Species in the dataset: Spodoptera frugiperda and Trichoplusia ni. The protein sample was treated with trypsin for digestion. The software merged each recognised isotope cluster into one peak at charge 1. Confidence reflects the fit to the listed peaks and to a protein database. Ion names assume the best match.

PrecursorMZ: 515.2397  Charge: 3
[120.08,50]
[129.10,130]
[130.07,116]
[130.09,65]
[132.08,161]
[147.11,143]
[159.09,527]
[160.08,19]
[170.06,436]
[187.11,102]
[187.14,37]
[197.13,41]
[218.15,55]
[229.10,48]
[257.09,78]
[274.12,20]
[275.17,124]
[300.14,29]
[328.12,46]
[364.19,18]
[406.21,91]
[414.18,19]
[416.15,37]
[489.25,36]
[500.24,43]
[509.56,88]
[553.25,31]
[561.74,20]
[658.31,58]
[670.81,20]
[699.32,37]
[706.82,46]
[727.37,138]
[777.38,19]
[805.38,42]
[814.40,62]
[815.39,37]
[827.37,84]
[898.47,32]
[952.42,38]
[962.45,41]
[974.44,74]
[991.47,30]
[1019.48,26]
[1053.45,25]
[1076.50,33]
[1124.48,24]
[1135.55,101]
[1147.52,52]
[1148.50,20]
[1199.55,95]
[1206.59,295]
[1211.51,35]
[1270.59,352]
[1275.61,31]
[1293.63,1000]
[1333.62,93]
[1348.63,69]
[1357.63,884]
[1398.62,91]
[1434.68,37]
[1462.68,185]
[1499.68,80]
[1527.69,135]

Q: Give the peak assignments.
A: y1 at 147.11, y2 at 218.15, y3 at 275.17, y4 at 406.21, y5 at 553.25, y10 at 1199.55, y11 at 1270.59, y12 at 1357.63, b2 at 274.12, b8 at 991.47, y1-H2O at 129.10, y1-NH3 at 130.09, y5-CH4SO at 489.25, y10-CH4SO at 1135.55, y11-CH4SO at 1206.59, y12-CH4SO at 1293.63, y12-NH3++ at 670.81, b7-NH3 at 827.37, b7-NH3++ at 414.18, b8-NH3 at 974.44, parent-NH3+++ at 509.56, imm(F) at 120.08, imm(W) at 159.09

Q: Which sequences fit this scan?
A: {"WSALRDDFM[+15.9949]MGAK": 0.95}

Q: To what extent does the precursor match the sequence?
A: The deviation from the calculated m/z of 515.2392 is +0.9 ppm.

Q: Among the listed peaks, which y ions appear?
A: y1, y2, y3, y4, y5, y10, y11 and y12.

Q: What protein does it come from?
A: RRP15-like protein (LOC118275574, A0A9R0EPY2, Spodoptera frugiperda), residues 277 to 289 (other genes whose proteins hold it: 3).